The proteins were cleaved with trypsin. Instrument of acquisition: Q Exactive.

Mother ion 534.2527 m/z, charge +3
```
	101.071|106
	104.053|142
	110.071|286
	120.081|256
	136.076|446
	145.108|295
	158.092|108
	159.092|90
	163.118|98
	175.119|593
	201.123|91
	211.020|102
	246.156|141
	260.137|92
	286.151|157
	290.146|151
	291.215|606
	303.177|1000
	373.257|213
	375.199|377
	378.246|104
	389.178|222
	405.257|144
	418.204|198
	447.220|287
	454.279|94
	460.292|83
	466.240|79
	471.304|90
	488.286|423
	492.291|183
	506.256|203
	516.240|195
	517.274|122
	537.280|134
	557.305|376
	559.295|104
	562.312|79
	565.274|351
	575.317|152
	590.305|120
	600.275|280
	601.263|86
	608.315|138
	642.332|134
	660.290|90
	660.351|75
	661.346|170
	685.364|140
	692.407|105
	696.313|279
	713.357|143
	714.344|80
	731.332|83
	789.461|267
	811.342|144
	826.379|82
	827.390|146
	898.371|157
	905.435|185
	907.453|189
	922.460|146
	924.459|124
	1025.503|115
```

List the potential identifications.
{"(itraq4)-TELSQSDMFDQR": "very strong, 99%"}

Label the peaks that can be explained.
101.071	Imm-Q
104.053	Imm-M
120.081	Imm-F
145.108	tag ion
158.092	y1-NH3
175.119	y1
201.123	int(LS)
246.156	b1
286.151	y2-NH3
303.177	y2
375.199	b2
418.204	y3
460.292	a3
488.286	b3
557.305	b4-H2O
565.274	y4
575.317	b4
685.364	b5-H2O
696.313	y5
811.342	y6
898.371	y7
905.435	b7

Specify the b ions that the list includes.
b1, b2, b3, b4 and b7.

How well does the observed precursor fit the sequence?
The calculated value is m/z 534.2513, and the resulting error is +2.6 ppm.

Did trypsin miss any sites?
Zero.

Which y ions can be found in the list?
y1, y2, y3, y4, y5, y6 and y7.